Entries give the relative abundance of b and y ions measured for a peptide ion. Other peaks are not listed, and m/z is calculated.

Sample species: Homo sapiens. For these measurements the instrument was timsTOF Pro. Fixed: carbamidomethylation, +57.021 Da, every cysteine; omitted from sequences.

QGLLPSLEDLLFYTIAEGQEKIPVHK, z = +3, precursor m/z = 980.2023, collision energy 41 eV
284.17 | 10000 (y2)
299.17 | 8794 (b3)
412.26 | 3794 (b4)
518.30 | 7241 (y9^2+)
880.47 | 6377 (y15^2+)
1264.18 | 9829 (y22^2+)
1320.72 | 7588 (y23^2+)
1326.73 | 4827 (b12)

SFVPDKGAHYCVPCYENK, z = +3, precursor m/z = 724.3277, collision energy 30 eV
334.18 | 3279 (b3)
470.24 | 5083 (b9^2+)
551.77 | 10000 (b10^2+)
681.32 | 3115 (b12^2+)
810.35 | 3606 (y6)
909.41 | 3606 (y7)
919.40 | 8359 (y15^2+)
968.94 | 7212 (y16^2+)
1069.44 | 7212 (y8)
1232.51 | 5083 (y9)

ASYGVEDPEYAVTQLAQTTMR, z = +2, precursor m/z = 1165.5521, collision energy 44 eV
379.16 | 3484 (b4)
407.21 | 10000 (y3)
478.23 | 6665 (b5)
508.25 | 6060 (y4)
607.27 | 3484 (b6)
636.31 | 6816 (y5)
707.35 | 9697 (y6)
722.30 | 1515 (b7)
820.43 | 7422 (y7)
948.39 | 6362 (b9)
948.49 | 4849 (y8)
1049.54 | 6968 (y9)
1111.46 | 2878 (b10)
1148.61 | 3635 (y10)
1182.49 | 1666 (b11)
1219.65 | 4243 (y11)
1281.56 | 5454 (b12)
1382.71 | 5303 (y12)
1510.67 | 3030 (b14)
1608.81 | 5908 (y14)
1694.79 | 1364 (b16)